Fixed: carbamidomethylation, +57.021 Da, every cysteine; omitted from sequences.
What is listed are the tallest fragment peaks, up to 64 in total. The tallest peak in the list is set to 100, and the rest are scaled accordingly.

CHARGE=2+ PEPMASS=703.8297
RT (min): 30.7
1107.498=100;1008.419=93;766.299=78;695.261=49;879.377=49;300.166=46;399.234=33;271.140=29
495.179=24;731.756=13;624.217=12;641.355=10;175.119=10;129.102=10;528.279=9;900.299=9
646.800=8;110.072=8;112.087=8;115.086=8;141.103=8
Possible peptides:
- GK[GG]VELAAECCR, firm
Mods: a diglycine remnant of ubiquitin on K2
Molecular formula: C55H95N19O20S2
Mass error: +0.4 ppm
Intensity explained: 85%
Cleavages seen: 8 of 10
Peaks accounted for: 112.087 -> Imm-R-NH3 | 175.119 -> y1 | 300.166 -> b2 | 399.234 -> b3 | 495.179 -> y3 | 528.279 -> b4 | 624.217 -> y4 | 641.355 -> b5 | 695.261 -> y5 | 766.299 -> y6 | 879.377 -> y7 | 1008.419 -> y8 | 1107.498 -> y9

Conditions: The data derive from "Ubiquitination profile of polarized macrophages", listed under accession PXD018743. Species: Mus musculus. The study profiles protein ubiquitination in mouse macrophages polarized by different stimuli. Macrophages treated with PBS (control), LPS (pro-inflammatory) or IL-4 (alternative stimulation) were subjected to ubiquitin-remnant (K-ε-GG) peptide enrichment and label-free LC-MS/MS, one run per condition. Conditions of this sample: material: macrophages; treatment: interleukin-4; extract: K-ε-GG ubiquitin remnant peptide enrichment. Digested with trypsin. Acquisition details: instrument Q Exactive, fragmentation HCD.